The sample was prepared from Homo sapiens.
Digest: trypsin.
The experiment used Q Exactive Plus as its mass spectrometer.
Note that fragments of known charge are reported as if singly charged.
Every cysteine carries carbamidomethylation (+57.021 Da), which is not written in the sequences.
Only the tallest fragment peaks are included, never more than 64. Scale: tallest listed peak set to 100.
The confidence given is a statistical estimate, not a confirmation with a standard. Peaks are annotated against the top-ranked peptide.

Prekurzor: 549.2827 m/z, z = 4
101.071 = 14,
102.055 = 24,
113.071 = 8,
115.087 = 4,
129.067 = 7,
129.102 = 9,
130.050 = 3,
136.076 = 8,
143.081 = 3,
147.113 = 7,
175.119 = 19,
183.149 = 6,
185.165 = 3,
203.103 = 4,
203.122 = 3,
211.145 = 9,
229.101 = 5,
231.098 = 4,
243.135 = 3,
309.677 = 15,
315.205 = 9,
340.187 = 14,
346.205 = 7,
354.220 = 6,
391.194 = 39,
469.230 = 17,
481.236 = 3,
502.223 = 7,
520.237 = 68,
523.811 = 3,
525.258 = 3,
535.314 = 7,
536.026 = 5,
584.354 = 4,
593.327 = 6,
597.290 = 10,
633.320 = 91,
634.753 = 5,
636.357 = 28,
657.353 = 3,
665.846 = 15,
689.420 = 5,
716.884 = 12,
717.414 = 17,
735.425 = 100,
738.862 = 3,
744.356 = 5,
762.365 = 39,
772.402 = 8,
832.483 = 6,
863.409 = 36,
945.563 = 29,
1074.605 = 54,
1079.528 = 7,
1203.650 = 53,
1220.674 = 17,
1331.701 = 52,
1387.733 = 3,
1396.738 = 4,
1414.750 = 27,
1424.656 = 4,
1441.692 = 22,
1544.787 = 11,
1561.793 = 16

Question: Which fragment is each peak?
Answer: 175.12 [y1 +R]; 391.19 [y3 +SE]; 520.24 [y4 +E]; 633.32 [y5 +L]; 762.37 [y6 +E]; 863.41 [y7 +T]; 535.31 [b4]; 636.36 [b5 +T]; 735.43 [b6 +V]; 832.48 [b7 +P]; 945.56 [b8 +L]; 1074.61 [b9 +E]; 1203.65 [b10 +E]; 1331.70 [b11 +Q]; 716.88 [b12(2+) +T]; 1561.79 [b13 +E]; 502.22 [y4-H2O]; 744.36 [y6-H2O]; 1441.69 [y12-H2O]; 309.68 [b5-H2O(2+)]; 717.41 [b6-H2O]; 593.33 [b10-H2O(2+)]; 657.35 [b11-H2O(2+)]; 1414.75 [b12-H2O]; 772.40 [b13-H2O(2+)]; 183.15 [int PL-CO]; 203.10 [int TE-CO]; 211.15 [int PL]; 231.10 [int TE]; 243.14 [int LE]; 340.19 [int PLE]; 469.23 [int PLEE]; 597.29 [int PLEEQ]; 101.07 [immonium Q]; 102.06 [immonium E]

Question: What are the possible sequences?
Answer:
#1 LRQHTVPLEEQTELESER (prob. 99%)

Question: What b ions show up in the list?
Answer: b4, b5, b6, b7, b8, b9, b10, b11, b12 and b13.

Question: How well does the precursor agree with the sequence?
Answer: From the calculated m/z, 549.2829, an error of -0.4 ppm follows.

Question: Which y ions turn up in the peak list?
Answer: y1, y3, y4, y5, y6 and y7.

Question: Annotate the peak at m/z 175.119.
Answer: Assignment for m/z 175.119: y1, i.e. the last residue (R), charge 1+.